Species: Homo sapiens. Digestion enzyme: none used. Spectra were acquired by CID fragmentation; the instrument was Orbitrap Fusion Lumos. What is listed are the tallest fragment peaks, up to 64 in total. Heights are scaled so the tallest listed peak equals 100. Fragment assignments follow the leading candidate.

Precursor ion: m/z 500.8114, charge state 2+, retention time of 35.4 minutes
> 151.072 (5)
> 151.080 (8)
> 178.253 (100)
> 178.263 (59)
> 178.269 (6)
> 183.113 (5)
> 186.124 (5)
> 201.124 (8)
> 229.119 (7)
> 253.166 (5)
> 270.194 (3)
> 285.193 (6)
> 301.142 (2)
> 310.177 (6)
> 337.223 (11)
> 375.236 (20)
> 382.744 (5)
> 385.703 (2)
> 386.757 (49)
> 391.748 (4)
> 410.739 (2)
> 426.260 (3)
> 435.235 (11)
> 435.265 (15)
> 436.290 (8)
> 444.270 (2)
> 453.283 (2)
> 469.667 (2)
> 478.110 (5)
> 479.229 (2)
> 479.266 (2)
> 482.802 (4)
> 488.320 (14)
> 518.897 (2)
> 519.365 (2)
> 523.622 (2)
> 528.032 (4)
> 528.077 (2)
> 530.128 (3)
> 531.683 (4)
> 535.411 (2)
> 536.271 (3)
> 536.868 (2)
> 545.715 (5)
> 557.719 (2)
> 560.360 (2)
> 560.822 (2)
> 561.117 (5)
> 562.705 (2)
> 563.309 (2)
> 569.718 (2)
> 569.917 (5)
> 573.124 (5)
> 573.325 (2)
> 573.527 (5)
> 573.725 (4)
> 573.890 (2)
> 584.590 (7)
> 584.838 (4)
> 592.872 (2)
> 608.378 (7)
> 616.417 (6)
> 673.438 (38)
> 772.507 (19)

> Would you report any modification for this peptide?
Modifications to report: none.

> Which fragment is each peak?
m/z 375.24: y3
m/z 488.32: y4
m/z 616.42: y5
m/z 673.44: y6
m/z 337.22: y6++
m/z 772.51: y7
m/z 386.76: y7++
m/z 436.29: y8++
m/z 229.12: b2
m/z 391.75: b7++
m/z 435.27: b8++
m/z 310.18: b3-H2O
m/z 608.38: b6-H2O
m/z 382.74: b7-H2O++
m/z 426.26: b8-H2O++
m/z 201.12: a2
m/z 186.12: internal GK
m/z 270.19: internal IR
m/z 285.19: internal VGK

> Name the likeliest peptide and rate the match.
EVVGKIRSL
Estimated confidence: 99%

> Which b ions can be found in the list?
b2, b7 and b8.